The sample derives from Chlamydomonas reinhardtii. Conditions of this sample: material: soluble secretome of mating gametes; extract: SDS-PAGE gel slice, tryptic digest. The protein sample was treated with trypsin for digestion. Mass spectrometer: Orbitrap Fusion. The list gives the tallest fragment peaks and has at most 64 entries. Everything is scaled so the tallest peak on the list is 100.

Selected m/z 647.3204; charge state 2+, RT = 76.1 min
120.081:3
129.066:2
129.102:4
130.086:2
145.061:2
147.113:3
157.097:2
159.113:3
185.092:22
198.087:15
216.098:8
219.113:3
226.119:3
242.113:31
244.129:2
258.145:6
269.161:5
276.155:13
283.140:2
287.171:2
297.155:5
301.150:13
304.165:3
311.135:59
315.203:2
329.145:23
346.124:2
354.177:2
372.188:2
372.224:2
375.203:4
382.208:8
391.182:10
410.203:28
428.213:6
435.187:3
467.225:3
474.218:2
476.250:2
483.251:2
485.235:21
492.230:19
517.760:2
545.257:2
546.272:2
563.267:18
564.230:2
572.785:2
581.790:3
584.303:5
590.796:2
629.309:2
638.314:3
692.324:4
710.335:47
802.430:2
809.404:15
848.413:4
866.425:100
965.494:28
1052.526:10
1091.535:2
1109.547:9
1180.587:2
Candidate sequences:
1) [Acetyl]-AAGSVGVFATDEK, probability 0.99
Formula: C56H88N14O21
Monoisotopic mass: 1292.6248 Da
Share of listed intensity explained: 93%
Bonds covered: 12 of 12
Peak labels: y8 (866.425), b4-H2O (311.135), y6 (710.335), b3 (242.113), y9 (965.494), b5-H2O (410.203), b4 (329.145), b2 (185.092), b6 (485.235), y4 (492.230), y5 (563.267), internal-AGS-H2O (198.087), y7 (809.404), a4 (301.150), y2 (276.155), y3 (391.182), y10 (1052.526), y11 (1109.547), internal-AGS (216.098), y2-H2O (258.145), b5 (428.213), b7 (584.303), y8-H2O (848.413), y1-H2O (129.102), y6-H2O (692.324), internal-GVFA (375.203), internal-GSV-H2O (226.119), internal-GVF (304.165), y1 (147.113), precursor-H2O 2+ (638.314), internal-FATD (435.187), immonium F (120.081), y12-H2O 2+ (581.790), internal-FA (219.113), b6-H2O (467.225), y5-H2O (545.257), y11-H2O 2+ (546.272), y11-H2O (1091.535), y9 2+ (483.251), y4-H2O (474.218), a2 (157.097), internal-TDE (346.124), y10-H2O 2+ (517.760), internal-GS (145.061), y12 (1180.587), internal-GSV (244.129), y1-NH3 (130.086), internal-AG (129.066), y12 2+ (590.796)